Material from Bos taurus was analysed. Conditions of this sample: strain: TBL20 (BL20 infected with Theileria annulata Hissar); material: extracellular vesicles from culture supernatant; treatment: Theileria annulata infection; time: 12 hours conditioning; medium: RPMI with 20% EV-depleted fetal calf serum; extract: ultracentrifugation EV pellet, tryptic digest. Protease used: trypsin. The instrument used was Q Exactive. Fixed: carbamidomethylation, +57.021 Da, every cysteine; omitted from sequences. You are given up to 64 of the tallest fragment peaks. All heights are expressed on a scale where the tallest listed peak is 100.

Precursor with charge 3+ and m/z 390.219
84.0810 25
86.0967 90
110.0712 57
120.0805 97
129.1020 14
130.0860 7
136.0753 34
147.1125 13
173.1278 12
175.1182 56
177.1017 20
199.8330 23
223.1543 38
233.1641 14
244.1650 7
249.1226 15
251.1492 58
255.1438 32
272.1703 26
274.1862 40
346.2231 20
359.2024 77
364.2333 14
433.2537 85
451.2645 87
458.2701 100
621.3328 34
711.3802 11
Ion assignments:
86.0967,Imm-L/I
110.0712,Imm-H
136.0753,Imm-Y
175.1182,y1
223.1543,a2
251.1492,b2
255.1438,y2-NH3
272.1703,y2
346.2231,b3-H2O
359.2024,y3
364.2333,b3
433.2537,b4-H2O
451.2645,b4
458.2701,y4
621.3328,y5
711.3802,b6
Plausible peptides:
- HLLSPYVSPR 99%
Modified residues: none | Backbone bonds with an ion: 8 of 9 | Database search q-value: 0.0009 | From protein: Transferrin receptor protein 1 (TFRC, A0AAA9U1C1) | Position in protein: 730-739 | Precursor neutral mass: 1167.635 Da | Termini: one end was not made by the enzyme | Stretches of unproven order: H1-L2